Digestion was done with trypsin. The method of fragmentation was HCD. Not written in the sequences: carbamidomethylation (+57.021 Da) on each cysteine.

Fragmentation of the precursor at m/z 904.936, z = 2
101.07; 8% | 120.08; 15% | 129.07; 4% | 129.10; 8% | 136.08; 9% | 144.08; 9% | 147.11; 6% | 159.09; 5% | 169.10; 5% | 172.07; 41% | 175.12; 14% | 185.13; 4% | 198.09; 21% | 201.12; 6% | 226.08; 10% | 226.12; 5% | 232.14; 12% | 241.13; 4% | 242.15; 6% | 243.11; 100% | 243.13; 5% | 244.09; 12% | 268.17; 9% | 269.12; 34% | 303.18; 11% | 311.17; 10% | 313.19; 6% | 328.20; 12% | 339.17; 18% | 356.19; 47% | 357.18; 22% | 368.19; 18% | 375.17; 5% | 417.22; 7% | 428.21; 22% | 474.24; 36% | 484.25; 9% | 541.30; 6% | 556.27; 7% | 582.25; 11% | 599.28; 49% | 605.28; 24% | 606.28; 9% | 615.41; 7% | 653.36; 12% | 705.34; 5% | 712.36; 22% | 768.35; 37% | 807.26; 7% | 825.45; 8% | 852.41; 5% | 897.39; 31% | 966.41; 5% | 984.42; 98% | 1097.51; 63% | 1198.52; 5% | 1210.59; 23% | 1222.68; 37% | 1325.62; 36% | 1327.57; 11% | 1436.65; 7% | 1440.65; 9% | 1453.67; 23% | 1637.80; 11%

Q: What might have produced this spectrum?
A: (+43.01)-QALQDLLSEYMGNAGR, very high

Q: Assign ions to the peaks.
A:
ion	m/z
y1	175.12
y2	232.14
y3	303.18
y4	417.22
y5	474.24
y6	605.28
y7	768.35
y8	897.39
y9	984.42
y10	1097.51
y11	1210.59
y12	1325.62
y13	1453.67
y15	1637.80
b1	172.07
b2	243.11
b3	356.19
b4	484.25
b5	599.28
b6	712.36
b7	825.45
y9-H2O	966.41
y13-NH3	1436.65
b2-NH3	226.08
b3-NH3	339.17
b5-NH3	582.25
a1	144.08
a3	328.20
int AG	129.07
int AL	185.13
int LS	201.12
int LQ	242.15
int QD	244.09
int ALQ	313.19
int LQD	357.18
int ALQD	428.21
imm. Q	101.07
imm. Y	136.08

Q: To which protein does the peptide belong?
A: Catenin alpha-1 (CTNNA1, P35221), residues 342 to 357.